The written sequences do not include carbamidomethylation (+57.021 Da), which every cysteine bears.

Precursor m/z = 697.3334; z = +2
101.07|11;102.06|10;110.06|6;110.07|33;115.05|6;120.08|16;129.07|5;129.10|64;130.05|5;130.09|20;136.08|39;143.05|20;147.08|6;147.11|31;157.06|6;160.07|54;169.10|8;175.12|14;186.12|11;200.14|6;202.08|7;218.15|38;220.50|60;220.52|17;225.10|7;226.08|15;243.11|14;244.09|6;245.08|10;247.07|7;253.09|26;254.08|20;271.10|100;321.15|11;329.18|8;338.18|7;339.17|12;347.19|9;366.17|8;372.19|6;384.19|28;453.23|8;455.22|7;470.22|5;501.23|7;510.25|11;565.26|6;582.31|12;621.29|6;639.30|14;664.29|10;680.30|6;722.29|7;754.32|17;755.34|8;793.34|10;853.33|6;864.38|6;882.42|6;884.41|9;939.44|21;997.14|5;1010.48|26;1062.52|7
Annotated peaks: y1 147.11, y2 218.15, y3 347.19, y4 510.25, y5 639.30, y6 754.32, y7 882.42, y8 939.44, y8 2+ 470.22, y9 1010.48, b1 143.05, b2 271.10, b3 384.19, b4 455.22, b8 884.41, y1-H2O 129.10, y1-NH3 130.09, y2-H2O 200.14, y3-H2O 329.18, y5-H2O 621.29, b2-H2O 253.09, b2-NH3 254.08, b3-H2O 366.17, a1 115.05, a2 243.11, internal AG 129.07, internal GK 186.12, internal DE 245.08, internal AGKD 372.19, Q immonium 101.07, E immonium 102.06, Y immonium 136.08
Matches:
* [+27.9949]-NQLAGKDEYEAK | strong, 90%
Modified residues: formylation on the N-terminus
Molecular formula: C59H92N16O23
Calculated monoisotopic mass: 1392.6521 Da
Precursor error: +0.1 ppm
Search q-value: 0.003
Observed mass: 1392.652 Da

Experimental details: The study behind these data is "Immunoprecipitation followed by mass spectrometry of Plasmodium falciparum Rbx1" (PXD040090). The biological source of the sample is Plasmodium falciparum 3D7. Conditions of this sample: genotype: episomal PfRbx1-myc expression; treatment: Myc-Trap immunoprecipitation; extract: anti-Myc immunoprecipitate eluate. Digestion enzyme: trypsin. Tandem mass spectra were obtained on Q Exactive HF by means of HCD fragmentation.